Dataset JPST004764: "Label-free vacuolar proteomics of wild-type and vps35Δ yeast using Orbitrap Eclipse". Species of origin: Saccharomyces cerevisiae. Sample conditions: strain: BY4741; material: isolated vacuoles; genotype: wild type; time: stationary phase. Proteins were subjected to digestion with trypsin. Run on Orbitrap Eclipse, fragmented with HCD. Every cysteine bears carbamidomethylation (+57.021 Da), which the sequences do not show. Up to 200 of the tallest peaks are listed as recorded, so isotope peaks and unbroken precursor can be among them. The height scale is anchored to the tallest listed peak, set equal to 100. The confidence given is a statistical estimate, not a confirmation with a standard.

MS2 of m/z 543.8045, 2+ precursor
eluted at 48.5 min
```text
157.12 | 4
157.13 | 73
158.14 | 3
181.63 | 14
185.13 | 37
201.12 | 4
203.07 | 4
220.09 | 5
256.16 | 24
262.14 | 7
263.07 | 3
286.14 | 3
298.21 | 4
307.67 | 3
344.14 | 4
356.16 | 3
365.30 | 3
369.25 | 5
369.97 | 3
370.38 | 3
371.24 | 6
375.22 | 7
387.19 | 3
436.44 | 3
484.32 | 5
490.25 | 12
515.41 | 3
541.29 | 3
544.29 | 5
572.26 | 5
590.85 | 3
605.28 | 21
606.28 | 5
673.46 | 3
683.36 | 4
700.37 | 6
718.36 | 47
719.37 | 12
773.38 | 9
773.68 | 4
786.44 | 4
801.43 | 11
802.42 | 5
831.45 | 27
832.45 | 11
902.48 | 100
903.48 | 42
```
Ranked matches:
* AIALLDDLDK [99%]
PTMs: none | Chemical formula: C48H83N11O17 | Matched intensity: 77% | Backbone bonds with an ion: 7 of 9 | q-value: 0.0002 | Protein match: Nucleolar protein 58 (NOP58, Q12499) | Measured neutral mass: 1085.594 Da | Specificity: one end was not made by the enzyme | Stretches of unproven order: A1-I2, D9-K10
Labelled peaks: 157.13 a2+; 158.14 a2+ isotope; 185.13 b2+; 256.16 b3+; 262.14 y2+; 298.21 int. IAL; 344.14 int. LDD; 369.25 b4+; 375.22 y3+; 490.25 y4+; 605.28 y5+; 606.28 y5+ isotope; 718.36 y6+; 719.37 y6+ isotope; 831.45 y7+; 832.45 y7+ isotope; 902.48 y8+; 903.48 y8+ isotope